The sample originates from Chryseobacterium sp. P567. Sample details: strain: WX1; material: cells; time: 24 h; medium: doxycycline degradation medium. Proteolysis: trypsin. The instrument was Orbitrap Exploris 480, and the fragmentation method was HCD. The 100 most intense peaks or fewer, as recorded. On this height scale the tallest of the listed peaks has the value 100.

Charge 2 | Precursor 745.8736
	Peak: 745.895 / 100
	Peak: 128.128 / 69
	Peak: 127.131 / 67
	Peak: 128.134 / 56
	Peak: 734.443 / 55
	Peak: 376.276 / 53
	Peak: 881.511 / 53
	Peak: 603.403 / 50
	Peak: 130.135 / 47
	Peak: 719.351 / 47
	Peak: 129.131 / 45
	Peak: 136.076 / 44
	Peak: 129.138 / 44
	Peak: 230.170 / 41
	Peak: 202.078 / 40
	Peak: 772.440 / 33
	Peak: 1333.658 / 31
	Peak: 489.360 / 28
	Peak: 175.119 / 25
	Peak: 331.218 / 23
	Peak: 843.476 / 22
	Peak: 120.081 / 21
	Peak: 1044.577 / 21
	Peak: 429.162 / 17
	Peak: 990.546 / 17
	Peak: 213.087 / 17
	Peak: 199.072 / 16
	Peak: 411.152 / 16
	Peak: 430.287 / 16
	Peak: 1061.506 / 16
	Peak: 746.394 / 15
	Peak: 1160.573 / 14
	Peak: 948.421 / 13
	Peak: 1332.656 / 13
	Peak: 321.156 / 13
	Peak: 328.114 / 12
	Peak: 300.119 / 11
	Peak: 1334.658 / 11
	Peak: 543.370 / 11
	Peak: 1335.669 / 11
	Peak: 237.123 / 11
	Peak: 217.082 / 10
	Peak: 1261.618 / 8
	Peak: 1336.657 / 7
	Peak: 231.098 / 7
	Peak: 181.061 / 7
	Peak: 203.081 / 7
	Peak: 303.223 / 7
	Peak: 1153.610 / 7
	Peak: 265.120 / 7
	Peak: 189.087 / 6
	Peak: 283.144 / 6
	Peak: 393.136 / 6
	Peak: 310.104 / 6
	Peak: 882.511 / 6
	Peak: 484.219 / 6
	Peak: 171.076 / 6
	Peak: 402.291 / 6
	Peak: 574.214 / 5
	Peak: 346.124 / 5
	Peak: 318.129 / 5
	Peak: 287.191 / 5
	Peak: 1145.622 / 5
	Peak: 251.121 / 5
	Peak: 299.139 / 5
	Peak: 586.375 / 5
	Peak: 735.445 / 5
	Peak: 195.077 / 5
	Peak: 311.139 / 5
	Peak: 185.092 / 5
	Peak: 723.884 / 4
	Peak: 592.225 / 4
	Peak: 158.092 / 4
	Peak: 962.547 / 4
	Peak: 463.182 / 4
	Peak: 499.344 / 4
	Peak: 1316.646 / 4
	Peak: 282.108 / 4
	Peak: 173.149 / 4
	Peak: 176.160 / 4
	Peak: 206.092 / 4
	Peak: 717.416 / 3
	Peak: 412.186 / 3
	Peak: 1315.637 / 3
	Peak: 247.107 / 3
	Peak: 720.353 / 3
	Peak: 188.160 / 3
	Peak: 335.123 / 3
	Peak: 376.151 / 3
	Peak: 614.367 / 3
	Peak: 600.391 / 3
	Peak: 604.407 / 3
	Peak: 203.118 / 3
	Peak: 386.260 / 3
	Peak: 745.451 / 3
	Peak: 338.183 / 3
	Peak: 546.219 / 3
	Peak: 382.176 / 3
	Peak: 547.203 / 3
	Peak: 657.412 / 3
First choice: ESETYFMNLK(tmt)
Estimated confidence: firm, 99%
Mods: a TMT 6/10/11-plex tag on K10; Monoisotopic mass: 1489.7326 Da; Error: +0.1 ppm; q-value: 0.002; Order taken from the database: E1-S2
Explained peaks: immonium F at 120.081 | reporter ion at 127.131 | reporter ion at 128.128 | reporter ion at 128.134 | reporter ion at 129.131 | reporter ion at 129.138 | reporter ion at 130.135 | immonium Y at 136.076 | a2 at 189.087 | b2-H2O at 199.072 | b2 at 217.082 | tag ion at 230.170 | a3 at 318.129 | b3-H2O at 328.114 | b3 at 346.124 | y1 at 376.276 | int(TYF) at 412.186 | b4-H2O at 429.162 | y2 at 489.360 | y3-NH3 at 586.375 | b5-H2O at 592.225 | y3 at 603.403 | y3 isotope at 604.407 | y4-NH3 at 717.416 | y4 at 734.443 | y4 isotope at 735.445 | y5 at 881.511 | y5 isotope at 882.511 | y6 at 1044.577 | y7 at 1145.622